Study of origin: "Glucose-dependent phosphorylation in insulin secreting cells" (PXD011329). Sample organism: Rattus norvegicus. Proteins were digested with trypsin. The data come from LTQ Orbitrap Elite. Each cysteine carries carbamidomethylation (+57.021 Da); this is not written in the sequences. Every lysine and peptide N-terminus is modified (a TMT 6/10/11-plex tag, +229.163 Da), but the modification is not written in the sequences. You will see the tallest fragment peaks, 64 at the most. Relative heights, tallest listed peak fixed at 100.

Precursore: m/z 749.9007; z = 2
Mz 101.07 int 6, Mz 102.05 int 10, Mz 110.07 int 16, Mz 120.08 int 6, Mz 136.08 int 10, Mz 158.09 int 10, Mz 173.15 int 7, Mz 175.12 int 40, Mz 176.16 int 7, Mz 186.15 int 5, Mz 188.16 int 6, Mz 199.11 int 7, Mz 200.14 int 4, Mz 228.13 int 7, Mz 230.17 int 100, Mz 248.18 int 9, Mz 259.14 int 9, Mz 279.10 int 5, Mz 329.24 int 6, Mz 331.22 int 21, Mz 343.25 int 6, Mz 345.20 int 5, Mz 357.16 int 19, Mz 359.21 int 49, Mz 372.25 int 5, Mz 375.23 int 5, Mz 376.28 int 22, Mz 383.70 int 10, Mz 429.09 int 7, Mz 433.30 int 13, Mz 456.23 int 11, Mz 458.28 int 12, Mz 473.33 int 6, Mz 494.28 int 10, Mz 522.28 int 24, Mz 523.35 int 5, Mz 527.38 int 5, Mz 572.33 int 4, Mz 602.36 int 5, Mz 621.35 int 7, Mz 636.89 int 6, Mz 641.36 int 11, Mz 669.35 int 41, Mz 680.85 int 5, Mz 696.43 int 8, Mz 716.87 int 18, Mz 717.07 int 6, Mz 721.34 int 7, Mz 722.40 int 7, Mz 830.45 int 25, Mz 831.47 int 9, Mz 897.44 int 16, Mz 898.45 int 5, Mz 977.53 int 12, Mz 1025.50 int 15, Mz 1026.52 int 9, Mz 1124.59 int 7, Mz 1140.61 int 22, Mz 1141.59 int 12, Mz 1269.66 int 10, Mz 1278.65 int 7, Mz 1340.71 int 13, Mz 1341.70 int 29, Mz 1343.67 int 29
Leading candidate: EYFPMQVVTR, probability 99%
PTMs: only the fixed ones | Elemental formula: C66[13C]4H108N15[15N]O18S | Theoretical neutral mass: 1497.7853 Da | Explained intensity: 53% | Backbone bonds with an ion: 7 of 9 | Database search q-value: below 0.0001 | Protein: Thimet oligopeptidase (Thop1, P24155) | Protein positions: 358-367 | Precursor neutral mass: 1497.787 Da | Stretches of unproven order: P4-M5, V8-T9
Peak assignments:
| m/z | ion |
|---|---|
| 101.07 | immonium Q |
| 102.05 | immonium E |
| 120.08 | immonium F |
| 136.08 | immonium Y |
| 158.09 | y1-NH3 |
| 175.12 | y1 |
| 230.17 | tag ion |
| 259.14 | y2-NH3 |
| 331.22 | a1 |
| 357.16 | int(PMQ) |
| 359.21 | b1 |
| 375.23 | y3 |
| 456.23 | int(PMQV) |
| 494.28 | a2 |
| 522.28 | b2 |
| 602.36 | y5 |
| 641.36 | a3 |
| 669.35 | b3 |
| 830.45 | y7 |
| 897.44 | b5 |
| 977.53 | y8 |
| 1025.50 | b6 |